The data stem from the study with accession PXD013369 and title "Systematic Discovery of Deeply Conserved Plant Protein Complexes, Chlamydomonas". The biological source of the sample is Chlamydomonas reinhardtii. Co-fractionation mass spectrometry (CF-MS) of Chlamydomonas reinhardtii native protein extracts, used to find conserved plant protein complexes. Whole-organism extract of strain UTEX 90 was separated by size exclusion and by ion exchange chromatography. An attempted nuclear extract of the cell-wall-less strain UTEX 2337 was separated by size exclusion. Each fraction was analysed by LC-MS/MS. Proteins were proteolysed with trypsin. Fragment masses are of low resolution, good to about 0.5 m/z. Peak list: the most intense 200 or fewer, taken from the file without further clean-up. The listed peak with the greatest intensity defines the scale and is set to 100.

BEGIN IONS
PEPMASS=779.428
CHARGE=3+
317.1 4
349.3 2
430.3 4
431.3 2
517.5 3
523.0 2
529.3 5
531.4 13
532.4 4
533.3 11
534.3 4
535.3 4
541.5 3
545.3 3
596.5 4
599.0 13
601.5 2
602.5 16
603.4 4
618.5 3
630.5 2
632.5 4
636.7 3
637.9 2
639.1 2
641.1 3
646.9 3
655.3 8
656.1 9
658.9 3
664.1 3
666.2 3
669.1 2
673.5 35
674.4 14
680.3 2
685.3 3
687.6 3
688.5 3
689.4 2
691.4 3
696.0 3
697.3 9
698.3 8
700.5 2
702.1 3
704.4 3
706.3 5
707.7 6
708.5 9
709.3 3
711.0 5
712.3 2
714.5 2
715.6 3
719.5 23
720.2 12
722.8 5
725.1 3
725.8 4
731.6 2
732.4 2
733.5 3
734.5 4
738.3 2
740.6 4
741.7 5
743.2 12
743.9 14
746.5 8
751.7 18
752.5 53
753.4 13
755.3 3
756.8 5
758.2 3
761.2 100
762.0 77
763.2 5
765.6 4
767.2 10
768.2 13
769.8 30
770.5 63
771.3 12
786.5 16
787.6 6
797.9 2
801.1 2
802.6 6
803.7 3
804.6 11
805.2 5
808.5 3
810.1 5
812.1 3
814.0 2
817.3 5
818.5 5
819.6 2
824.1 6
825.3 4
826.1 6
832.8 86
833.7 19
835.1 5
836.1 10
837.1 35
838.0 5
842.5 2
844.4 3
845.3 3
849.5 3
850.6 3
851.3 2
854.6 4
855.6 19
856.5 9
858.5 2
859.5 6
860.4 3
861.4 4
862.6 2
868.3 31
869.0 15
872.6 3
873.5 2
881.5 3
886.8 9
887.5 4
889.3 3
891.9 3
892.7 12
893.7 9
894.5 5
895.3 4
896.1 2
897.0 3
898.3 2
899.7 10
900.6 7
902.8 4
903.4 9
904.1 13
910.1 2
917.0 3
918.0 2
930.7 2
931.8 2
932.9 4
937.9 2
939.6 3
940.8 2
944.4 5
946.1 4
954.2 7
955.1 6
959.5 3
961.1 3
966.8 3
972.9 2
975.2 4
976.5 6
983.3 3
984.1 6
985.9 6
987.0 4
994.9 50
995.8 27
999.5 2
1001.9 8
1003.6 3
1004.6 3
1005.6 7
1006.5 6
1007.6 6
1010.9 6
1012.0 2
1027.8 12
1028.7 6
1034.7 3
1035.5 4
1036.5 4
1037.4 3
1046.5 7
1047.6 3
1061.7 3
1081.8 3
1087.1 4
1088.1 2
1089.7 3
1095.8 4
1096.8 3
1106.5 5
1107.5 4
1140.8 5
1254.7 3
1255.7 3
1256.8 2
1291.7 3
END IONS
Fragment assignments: {"761.2": "y14++", "832.8": "b14++", "752.5": "y14-H2O++", "994.9": "y18++", "673.5": "y7", "868.3": "b15++", "719.5": "b12++", "602.5": "y6", "786.5": "y8", "674.4": "y7 iso1", "599.0": "b10++", "531.4": "y5", "1027.8": "y10", "899.7": "y9", "767.2": "b13-H2O++", "903.4": "b16++", "697.3": "y13++", "655.3": "b11++ or y7-H2O", "900.6": "y9 iso1", "787.6": "y8 iso1", "1028.7": "y10 iso1", "1140.8": "y11", "603.4": "y6 iso1", "532.4": "y5 iso1", "349.3": "b3"}
Top candidate: YGKPLQQEHDIQLLAATLAAR
Posterior probability: 0.99
PTMs: none
Chemical formula: C104H170N30O31
Matched intensity: 35%
Bonds covered: 10 of 20
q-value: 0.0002